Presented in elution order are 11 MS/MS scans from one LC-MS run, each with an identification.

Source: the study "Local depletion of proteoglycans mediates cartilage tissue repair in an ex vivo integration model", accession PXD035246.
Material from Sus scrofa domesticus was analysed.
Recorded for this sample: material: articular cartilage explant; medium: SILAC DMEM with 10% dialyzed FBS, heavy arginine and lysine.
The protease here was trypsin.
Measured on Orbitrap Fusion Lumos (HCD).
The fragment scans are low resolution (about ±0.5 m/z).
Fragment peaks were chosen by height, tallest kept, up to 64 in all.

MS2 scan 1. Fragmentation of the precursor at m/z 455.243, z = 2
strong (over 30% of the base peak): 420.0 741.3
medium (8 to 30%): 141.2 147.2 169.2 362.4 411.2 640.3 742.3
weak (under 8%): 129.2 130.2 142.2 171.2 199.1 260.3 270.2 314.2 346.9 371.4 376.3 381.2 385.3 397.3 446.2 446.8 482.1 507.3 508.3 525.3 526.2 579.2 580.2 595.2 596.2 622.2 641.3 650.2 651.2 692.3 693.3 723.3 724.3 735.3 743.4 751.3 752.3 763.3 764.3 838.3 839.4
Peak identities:
y1 +K: 147.2
y2 +I: 260.3
y3 +H: 397.3
y4 +Q: 525.3
y5 +D: 640.3
y6 +T: 741.3
y6++: 371.4
y7 +P: 838.3
y7++: 420.0
b2 +AP: 169.2
b6: 650.2
b7 +I: 763.3
y1-NH3: 130.2
y4-NH3: 508.3
y6-H2O: 723.3
y6-H2O++: 362.4
a2: 141.2
y7-H2O++ or y7-NH3++: 411.2
y4 isotope: 526.2
y5 isotope: 641.3
b6 isotope: 651.2
y6 isotope: 742.3
b7 isotope: 764.3
y7 isotope: 839.4
Rank 1: APTDQHIK, probability 99%
Monoisotopic mass: 908.4716 Da
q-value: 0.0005
Precursor neutral mass: 908.471 Da
Order not fixed by the main ion series: none

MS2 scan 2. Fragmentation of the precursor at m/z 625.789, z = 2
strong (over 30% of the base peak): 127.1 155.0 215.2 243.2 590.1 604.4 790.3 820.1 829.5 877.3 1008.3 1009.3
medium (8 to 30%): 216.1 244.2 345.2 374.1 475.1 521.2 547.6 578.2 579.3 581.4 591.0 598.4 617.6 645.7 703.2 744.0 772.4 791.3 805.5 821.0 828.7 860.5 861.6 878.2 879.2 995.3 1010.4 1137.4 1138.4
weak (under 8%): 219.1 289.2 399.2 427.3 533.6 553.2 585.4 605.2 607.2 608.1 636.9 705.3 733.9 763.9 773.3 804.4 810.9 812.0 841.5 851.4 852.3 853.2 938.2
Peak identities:
y2 +NR: 289.2
y4 +GE: 475.1
y5 +D: 590.1
y6 +L: 703.2
y7 +S: 790.3
y8 +S: 877.3
y9 +M: 1008.3
y10 +E: 1137.4
b2 +IE: 243.2
b3 +M: 374.1
a2: 215.2
y5 isotope: 591.0
y7 isotope: 791.3
y8 isotope: 878.2
y9 isotope: 1009.3
y10 isotope: 1138.4
Rank 1: IEMSSLDGENR, probability 99%
Monoisotopic mass: 1249.5609 Da
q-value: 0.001
Precursor neutral mass: 1249.563 Da
Order not fixed by the main ion series: G8-E9, N10-R11

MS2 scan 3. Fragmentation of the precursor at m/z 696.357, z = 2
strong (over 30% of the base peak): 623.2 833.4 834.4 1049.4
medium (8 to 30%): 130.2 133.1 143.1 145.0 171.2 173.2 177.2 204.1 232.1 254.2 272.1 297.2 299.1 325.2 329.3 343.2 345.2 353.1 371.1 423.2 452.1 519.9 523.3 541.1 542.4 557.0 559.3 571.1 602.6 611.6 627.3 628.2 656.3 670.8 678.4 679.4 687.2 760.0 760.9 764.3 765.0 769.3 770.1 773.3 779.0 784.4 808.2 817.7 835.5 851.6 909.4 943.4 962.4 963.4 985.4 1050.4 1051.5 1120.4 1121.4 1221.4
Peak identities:
y3 +M(ox)EK: 423.2
y5 +SI: 623.2
y7 +PI: 833.4
y8 +E: 962.4
y9 +S: 1049.4
y10 +A: 1120.4
y11 +T: 1221.4
b2 +GL: 171.2
b3 +T: 272.1
b4 +A: 343.2
b6 +SE: 559.3
b7 +P: 656.3
b8 +I: 769.3
a2: 143.1
p-H2O++: 687.2
y7 isotope: 834.4
y9 isotope: 1050.4
y10 isotope: 1121.4
Rank 1: GLTASEPISIM(ox)EK, probability 99%
Monoisotopic mass: 1390.7014 Da
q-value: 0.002
Precursor neutral mass: 1390.699 Da
Order not fixed by the main ion series: G1-L2, S9-I10, M11-K13

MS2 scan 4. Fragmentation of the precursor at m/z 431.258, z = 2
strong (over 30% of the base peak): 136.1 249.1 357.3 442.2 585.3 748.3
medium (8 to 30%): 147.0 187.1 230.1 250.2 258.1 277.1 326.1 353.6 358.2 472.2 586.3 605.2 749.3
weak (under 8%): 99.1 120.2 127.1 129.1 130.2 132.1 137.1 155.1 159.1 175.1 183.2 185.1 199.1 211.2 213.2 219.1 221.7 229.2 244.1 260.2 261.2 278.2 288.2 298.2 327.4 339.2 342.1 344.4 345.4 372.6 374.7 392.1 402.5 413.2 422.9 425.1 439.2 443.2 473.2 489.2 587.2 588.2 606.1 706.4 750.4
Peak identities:
y1 +K: 147.0
y2 +L: 260.2
y3 +P: 357.3
y4 +D: 472.2
y5 +I: 585.3
y6 +Y: 748.3
b2 +IY: 277.1
y1-H2O: 129.1
y3-H2O: 339.2
a2: 249.1
Imm-Y: 136.1
y3 isotope: 358.2
y4 isotope: 473.2
y5 isotope: 586.3
y6 isotope: 749.3
Rank 1: IYIDPLK, probability 99%
Monoisotopic mass: 860.5008 Da
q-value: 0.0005
Precursor neutral mass: 860.501 Da
Order not fixed by the main ion series: none

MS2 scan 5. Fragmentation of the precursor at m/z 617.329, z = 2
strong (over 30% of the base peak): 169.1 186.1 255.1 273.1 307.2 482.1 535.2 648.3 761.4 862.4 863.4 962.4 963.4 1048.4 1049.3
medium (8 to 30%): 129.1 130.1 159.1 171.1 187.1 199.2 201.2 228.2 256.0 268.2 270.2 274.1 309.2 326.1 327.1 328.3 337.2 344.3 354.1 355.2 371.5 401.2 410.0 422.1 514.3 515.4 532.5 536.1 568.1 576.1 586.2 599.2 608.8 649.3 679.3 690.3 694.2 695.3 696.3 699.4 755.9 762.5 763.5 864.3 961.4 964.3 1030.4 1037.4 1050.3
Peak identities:
y2 +C(cam)K: 307.2
y3 +D: 422.1
y4 +L: 535.2
y5 +I: 648.3
y6 +L: 761.4
y7 +T: 862.4
y8 +V: 961.4
y9 +S: 1048.4
b2 +GQ: 186.1
b3 +S: 273.1
b6 +VTL: 586.2
b7 +I: 699.4
y1-H2O: 129.1
b2-NH3: 169.1
b3-H2O: 255.1
b4-H2O: 354.1
y4 isotope: 536.1
y5 isotope: 649.3
y6 isotope: 762.5
y7 isotope: 863.4
y9 isotope: 1049.3
Rank 1: GQSVTLILDC(cam)K, probability 99%
Monoisotopic mass: 1232.6435 Da
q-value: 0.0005
Precursor neutral mass: 1232.643 Da
Order not fixed by the main ion series: G1-Q2, C10-K11

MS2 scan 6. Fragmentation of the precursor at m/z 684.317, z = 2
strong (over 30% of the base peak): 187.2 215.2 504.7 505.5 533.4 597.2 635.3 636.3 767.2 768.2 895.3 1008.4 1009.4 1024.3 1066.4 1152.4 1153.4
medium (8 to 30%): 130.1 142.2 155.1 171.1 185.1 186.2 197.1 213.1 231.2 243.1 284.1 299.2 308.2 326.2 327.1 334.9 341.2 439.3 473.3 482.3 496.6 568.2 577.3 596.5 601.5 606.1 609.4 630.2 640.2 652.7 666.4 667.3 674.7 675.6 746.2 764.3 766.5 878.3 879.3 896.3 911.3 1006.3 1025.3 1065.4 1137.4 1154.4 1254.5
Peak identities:
y2 +C(cam)R: 334.9
y3 +F: 482.3
y4 +D: 597.2
y6 +GL: 767.2
y7 +Q: 895.3
y8 +E: 1024.3
y9 +L: 1137.4
b4: 473.3
b3-H2O: 326.2
b6-H2O: 640.2
y6 isotope: 768.2
y7 isotope: 896.3
y8 isotope: 1025.3
Rank 1: ETLEQGLDFC(cam)R, probability 99%
Monoisotopic mass: 1366.6187 Da
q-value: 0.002
Precursor neutral mass: 1366.619 Da
Order not fixed by the main ion series: E1-T2, G6-L7, C10-R11

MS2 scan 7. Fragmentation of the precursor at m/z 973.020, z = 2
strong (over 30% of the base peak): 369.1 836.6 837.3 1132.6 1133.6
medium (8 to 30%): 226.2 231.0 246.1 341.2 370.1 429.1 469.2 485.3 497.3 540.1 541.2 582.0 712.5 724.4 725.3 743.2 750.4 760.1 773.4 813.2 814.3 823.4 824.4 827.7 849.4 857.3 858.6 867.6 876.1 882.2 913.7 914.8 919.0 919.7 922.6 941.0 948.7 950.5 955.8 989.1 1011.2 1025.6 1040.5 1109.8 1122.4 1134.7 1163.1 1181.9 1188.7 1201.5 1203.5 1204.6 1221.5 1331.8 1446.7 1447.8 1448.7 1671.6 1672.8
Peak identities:
y3 +PPR: 369.1
y4 +Q: 497.3
y6 +QV: 724.4
y7 +V: 823.4
y8 +V: 922.6
y10 +PL: 1132.6
y12 +QA: 1331.8
y13 +D: 1446.7
y15 +PQ: 1671.6
y15++: 836.6
b7: 813.2
b10 +PLV: 1122.4
b11 +V: 1221.5
b11-NH3: 1204.6
a2: 246.1
y11 or b11-H2O: 1203.5
b7 isotope: 814.3
y10 isotope: 1133.6
y13 isotope: 1447.8
Rank 1: C(cam)LPQDQAPLVVQVQPPR, probability 99%
Monoisotopic mass: 1944.0251 Da
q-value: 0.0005
Precursor neutral mass: 1944.025 Da
Order not fixed by the main ion series: C1-L2, P3-Q4, Q6-A7, P8-L9, Q12-V13, P15-R17

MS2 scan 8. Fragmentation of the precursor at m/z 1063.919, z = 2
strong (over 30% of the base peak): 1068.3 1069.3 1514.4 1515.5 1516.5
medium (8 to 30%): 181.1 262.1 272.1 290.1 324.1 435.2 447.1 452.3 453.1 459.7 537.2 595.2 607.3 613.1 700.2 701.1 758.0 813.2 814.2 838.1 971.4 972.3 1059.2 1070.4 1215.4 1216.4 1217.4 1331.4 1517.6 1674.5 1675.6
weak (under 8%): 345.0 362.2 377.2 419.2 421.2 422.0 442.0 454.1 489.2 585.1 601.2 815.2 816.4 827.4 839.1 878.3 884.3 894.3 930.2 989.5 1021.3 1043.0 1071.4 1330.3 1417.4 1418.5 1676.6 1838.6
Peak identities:
y2 +SR: 262.1
y3 +D: 377.2
y4 +C(cam): 537.2
y5 +Y: 700.2
y6 +L: 813.2
y7 +A: 884.3
y8 +S: 971.4
y9 +P: 1068.3
y10 +F: 1215.4
y11 +D: 1330.3
y12 +S: 1417.4
y13 +P: 1514.4
y13++: 758.0
y14 +C(cam): 1674.5
y14++: 838.1
b2 +EC(cam): 290.1
b3 +Y: 453.1
b4 +C(cam): 613.1
b8: 1059.2
b2-H2O: 272.1
b3-H2O: 435.2
b4-H2O: 595.2
b7-H2O: 894.3
a4: 585.1
b3 isotope: 454.1
y5 isotope: 701.1
y9 isotope: 1069.3
y10 isotope: 1216.4
y12 isotope: 1418.5
y14 isotope: 1675.6
Rank 1: EC(cam)YC(cam)PSDFPSALYC(cam)DSR, probability 99%
Monoisotopic mass: 2125.8180 Da
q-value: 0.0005
Species: Sus scrofa
Precursor neutral mass: 2125.823 Da
Order not fixed by the main ion series: E1-C2, S16-R17

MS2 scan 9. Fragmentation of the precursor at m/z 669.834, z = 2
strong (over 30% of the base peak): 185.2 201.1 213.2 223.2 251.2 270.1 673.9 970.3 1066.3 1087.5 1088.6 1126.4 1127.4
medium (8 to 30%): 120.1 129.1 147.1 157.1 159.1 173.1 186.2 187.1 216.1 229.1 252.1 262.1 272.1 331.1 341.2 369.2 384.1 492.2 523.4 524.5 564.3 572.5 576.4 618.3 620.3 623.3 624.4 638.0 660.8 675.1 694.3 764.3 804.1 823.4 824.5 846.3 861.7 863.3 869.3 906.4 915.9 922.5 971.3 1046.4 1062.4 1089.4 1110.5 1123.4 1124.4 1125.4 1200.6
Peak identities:
y1 +K: 147.1
y3 +PS: 331.1
y7: 869.3
y8 +T: 970.3
y10 +GV: 1126.4
y11++ +L: 620.3
b2 +VL: 213.2
b3 +G: 270.1
b4 +V: 369.2
y1-H2O: 129.1
y2-H2O: 216.1
b10-H2O: 1087.5
a2: 185.2
a4: 341.2
p-H2O++: 660.8
Imm-F: 120.1
y8 isotope: 971.3
b10-H2O isotope: 1088.6
y10 isotope: 1127.4
Rank 1: VLGVTEM(ox)FDPSK, probability 99%
Monoisotopic mass: 1337.6537 Da
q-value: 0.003
Precursor neutral mass: 1337.653 Da
Order not fixed by the main ion series: E6-D9, P10-S11

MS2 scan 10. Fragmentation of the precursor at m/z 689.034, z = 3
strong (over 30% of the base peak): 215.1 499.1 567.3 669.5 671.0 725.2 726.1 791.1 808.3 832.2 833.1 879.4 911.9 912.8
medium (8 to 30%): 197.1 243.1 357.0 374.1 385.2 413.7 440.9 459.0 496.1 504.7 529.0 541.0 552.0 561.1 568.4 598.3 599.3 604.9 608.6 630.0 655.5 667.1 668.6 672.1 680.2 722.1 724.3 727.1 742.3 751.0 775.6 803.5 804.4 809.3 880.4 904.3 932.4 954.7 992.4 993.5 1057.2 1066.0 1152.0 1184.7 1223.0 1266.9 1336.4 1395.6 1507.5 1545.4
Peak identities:
y4: 496.1
y5 +A: 567.3
y6 +L: 680.2
y7 +Q: 808.3
y8 +A: 879.4
y9 +I: 992.4
y10++ +Q: 561.1
y10+++: 374.1
y12++ +SE: 668.6
y13++ +I: 725.2
y15++ +GV: 803.5
y16++ +G: 832.2
y17++ +C(cam): 911.9
b2 +EL: 243.1
b5-H2O: 499.1
a2: 215.1
y5 isotope: 568.4
y7 isotope: 809.3
y8 isotope: 880.4
Rank 1: ELC(cam)GGVISEQIAQLAAHLR, probability 99%
Monoisotopic mass: 2064.0786 Da
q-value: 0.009
Precursor neutral mass: 2064.080 Da
Order not fixed by the main ion series: E1-L2, G5-V6, S8-E9, A16-R19

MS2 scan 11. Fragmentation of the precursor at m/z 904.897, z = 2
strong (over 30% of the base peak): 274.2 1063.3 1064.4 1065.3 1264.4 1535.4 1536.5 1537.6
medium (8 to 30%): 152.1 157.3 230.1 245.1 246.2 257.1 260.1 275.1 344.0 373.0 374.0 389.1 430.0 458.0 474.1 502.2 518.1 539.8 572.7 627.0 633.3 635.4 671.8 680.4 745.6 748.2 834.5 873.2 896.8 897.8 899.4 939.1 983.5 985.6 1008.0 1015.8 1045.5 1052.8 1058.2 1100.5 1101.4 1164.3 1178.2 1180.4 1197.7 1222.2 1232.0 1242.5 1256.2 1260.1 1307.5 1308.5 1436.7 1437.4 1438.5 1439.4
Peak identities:
y2 +VK: 246.2
y9: 1063.3
y11 +ED: 1307.5
y12 +E: 1436.7
y13 +V: 1535.4
b2 +IC(cam): 274.2
b3 +V: 373.0
b4 +E: 502.2
y9-H2O: 1045.5
a4: 474.1
y9 isotope: 1064.4
y11 isotope: 1308.5
y13 isotope: 1536.5
Rank 1: IC(cam)VEEDPC(cam)AC(cam)ESIVK, probability 90%
Monoisotopic mass: 1807.7791 Da
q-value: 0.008
Species: Sus scrofa
Precursor neutral mass: 1807.779 Da
Order not fixed by the main ion series: I1-C2, E5-D6, P7-I13, V14-K15